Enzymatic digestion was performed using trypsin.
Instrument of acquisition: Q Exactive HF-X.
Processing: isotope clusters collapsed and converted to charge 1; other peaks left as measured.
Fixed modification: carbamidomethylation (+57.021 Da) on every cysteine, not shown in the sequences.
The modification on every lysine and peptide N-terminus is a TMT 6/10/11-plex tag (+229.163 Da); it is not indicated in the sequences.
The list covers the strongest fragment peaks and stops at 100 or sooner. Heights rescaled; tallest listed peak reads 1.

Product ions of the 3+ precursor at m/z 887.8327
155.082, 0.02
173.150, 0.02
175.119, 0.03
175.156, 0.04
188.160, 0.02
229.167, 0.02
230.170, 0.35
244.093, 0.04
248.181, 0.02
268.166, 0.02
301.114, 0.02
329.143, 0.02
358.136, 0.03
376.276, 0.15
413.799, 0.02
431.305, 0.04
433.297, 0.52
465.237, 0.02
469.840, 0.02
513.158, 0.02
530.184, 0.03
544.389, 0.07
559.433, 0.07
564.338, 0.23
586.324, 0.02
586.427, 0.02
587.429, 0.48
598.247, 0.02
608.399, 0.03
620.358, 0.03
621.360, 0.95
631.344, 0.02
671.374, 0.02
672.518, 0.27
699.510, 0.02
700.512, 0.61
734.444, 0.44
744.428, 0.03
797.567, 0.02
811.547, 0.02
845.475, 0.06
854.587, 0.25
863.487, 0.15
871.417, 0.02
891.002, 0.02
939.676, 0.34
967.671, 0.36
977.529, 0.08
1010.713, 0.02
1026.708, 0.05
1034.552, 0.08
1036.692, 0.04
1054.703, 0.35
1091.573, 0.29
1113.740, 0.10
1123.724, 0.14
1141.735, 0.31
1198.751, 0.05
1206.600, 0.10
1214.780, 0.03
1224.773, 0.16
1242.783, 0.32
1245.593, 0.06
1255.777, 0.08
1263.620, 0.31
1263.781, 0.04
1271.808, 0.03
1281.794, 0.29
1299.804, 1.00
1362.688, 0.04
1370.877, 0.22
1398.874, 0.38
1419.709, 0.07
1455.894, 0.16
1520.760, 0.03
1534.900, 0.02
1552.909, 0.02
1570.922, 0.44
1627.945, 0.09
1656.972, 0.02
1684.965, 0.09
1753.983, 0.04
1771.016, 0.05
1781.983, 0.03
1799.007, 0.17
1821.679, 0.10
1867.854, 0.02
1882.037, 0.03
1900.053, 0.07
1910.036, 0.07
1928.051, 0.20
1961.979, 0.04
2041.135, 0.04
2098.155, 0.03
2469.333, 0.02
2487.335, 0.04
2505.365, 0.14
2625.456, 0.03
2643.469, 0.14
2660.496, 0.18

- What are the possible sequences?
  KIPGISSTGVGDGGNELGMGK
Est. probability: 99%

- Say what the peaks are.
  155.082 is int. PG, 230.170 is whole tag, 244.093 is int. NE, 268.166 is int. IPG, 301.114 is int. GNE, 329.143 is int. GVGD, 358.136 is int. GGNE, 376.276 is y1+, 433.297 is y2+, 559.433 is a1+, 564.338 is y3+, 587.429 is b1+, 621.360 is y4+, 672.518 is a2+, 700.512 is b2+, 734.444 is y5+, 797.567 is b3+, 845.475 is y6-H2O+, 854.587 is b4+, 863.487 is y6+, 891.002 is b15-H2O++, 939.676 is a5+, 967.671 is b5+, 977.529 is y7+, 1026.708 is a6+, 1034.552 is y8+, 1036.692 is b6-H2O+, 1054.703 is b6+, 1091.573 is y9+, 1113.740 is a7+, 1123.724 is b7-H2O+, 1141.735 is b7+, 1206.600 is y10+, 1224.773 is b8-H2O+, 1242.783 is b8+, 1263.620 is y11+, 1271.808 is a9+, 1281.794 is b9-H2O+, 1299.804 is b9+, 1362.688 is y12+, 1370.877 is a10+, 1398.874 is b10+, 1419.709 is y13+, 1455.894 is b11+, 1520.760 is y14+, 1552.909 is b12-H2O+, 1570.922 is b12+, 1627.945 is b13+, 1656.972 is a14+, 1684.965 is b14+, 1771.016 is a15+, 1781.983 is b15-NH3+, 1799.007 is b15+, 1900.053 is a16+, 1910.036 is b16-H2O+, 1928.051 is b16+, 1961.979 is y19+, 2041.135 is b17+, 2098.155 is b18+

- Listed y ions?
  y1, y2, y3, y4, y5, y6, y7, y8, y9, y10, y11, y12, y13, y14 and y19.

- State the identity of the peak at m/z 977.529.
  That's y7+ at m/z 977.529, in other words the last 7 residues (NELGMGK), charge 1+.